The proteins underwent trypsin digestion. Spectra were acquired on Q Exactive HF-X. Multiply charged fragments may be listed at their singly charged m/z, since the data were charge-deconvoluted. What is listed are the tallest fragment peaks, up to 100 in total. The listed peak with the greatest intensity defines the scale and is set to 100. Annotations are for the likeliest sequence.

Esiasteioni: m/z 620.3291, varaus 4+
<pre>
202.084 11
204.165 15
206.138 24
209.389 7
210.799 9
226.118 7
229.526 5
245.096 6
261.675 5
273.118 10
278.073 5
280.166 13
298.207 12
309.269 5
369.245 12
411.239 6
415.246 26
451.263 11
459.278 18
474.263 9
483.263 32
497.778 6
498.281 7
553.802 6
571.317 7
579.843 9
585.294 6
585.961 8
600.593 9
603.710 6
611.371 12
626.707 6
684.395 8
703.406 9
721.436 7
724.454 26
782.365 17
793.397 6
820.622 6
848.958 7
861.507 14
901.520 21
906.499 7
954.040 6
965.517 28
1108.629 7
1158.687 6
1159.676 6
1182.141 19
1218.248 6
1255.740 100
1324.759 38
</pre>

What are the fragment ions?
202.08 = b(2)+ | 204.17 = int. AK(+4) | 273.12 = b(3)+ | 298.21 = y(2)+ | 369.25 = y(3)+ | 474.26 = b(5)-H3PO4+ | 498.28 = y(4)+ | 571.32 = b(6)-H3PO4+ | 579.84 = y(10)++ | 611.37 = y(5)+ | 684.40 = b(7)-H3PO4+ | 724.45 = y(6)+ | 782.37 = b(7)+ | 848.96 = y(15)++ | 861.51 = y(7)+ | 954.04 = y(17)++ | 1158.69 = y(10)+ | 1255.74 = y(11)+ | 1324.76 = y(12)-H3PO4+

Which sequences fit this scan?
NSAK(+4)S(ph)PLAAK(+4)S(ph)PPSLHLLEAFK(+4)
How sure: 95%

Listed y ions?
y2, y3, y4, y5, y6, y7, y10, y11, y15 and y17.

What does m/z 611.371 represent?
The ion at m/z 611.371 is y(5)+, corresponding to the last 5 residues (LEAFK), charge 1+.

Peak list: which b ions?
b2, b3 and b7.

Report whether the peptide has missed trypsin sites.
None were missed.